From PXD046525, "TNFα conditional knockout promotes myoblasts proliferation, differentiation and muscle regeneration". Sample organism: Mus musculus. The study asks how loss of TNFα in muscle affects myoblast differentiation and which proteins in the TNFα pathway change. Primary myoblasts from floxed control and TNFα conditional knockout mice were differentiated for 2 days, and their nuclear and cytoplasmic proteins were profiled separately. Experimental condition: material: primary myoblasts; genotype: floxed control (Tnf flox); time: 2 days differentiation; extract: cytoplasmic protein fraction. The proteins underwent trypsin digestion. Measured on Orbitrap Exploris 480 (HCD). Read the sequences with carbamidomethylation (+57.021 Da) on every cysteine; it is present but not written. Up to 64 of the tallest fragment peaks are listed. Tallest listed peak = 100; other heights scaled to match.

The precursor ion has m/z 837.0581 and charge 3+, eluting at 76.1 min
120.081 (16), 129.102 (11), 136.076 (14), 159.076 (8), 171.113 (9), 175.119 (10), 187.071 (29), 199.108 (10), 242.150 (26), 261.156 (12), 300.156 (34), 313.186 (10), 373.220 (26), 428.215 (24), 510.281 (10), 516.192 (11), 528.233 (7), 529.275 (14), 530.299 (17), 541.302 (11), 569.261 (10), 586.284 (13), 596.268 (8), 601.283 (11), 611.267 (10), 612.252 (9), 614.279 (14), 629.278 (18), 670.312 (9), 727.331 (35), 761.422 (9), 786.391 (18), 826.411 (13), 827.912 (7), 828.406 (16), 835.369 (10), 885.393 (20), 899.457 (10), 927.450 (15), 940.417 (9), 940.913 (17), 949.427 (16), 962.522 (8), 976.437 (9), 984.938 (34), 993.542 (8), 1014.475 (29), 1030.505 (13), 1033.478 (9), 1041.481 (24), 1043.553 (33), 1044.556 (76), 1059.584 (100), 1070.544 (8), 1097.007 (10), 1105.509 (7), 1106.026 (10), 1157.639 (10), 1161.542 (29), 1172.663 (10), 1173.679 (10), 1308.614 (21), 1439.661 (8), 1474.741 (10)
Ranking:
1. DALQLAQTNDMFFSTVGCHPTR (very high)
Mods: only the fixed ones
Elemental formula: C107H165N31O35S2
Precursor error: -0.0 ppm
Matched intensity: 49%
Cleavages seen: 17 of 21
Protein: Deoxyribonuclease TATDN1 (Tatdn1, Q6P8M1)
Protein positions: 59-80
Protein's organism: Mus musculus
Residues whose order the peaks leave open: D1-A2, T8-D10, P20-T21
Peak annotations:
* 727.33 = y6
* 984.94 = y17++
* 300.16 = b3
* 1014.48 = y9
* 1161.54 = y10
* 187.07 = b2
* 373.22 = y3
* 242.15 = int(LQ)
* 1041.48 = y18++
* 428.22 = b4
* 1308.61 = y11
* 885.39 = y15++
* 940.91 = y16-NH3++
* 949.43 = y16++
* 120.08 = immonium F
* 927.45 = y8
* 826.41 = y7
* 541.30 = b5
* 175.12 = y1
* 199.11 = int(PT)
* 510.28 = y4
* 313.19 = int(ALQ)
* 1097.01 = y19-NH3++
* 976.44 = y17-NH3++
* 940.42 = y16-H2O++
* 171.11 = int(PT-CO)
* 670.31 = y5
* 159.08 = a2
* 1439.66 = y12
* 1105.51 = y19++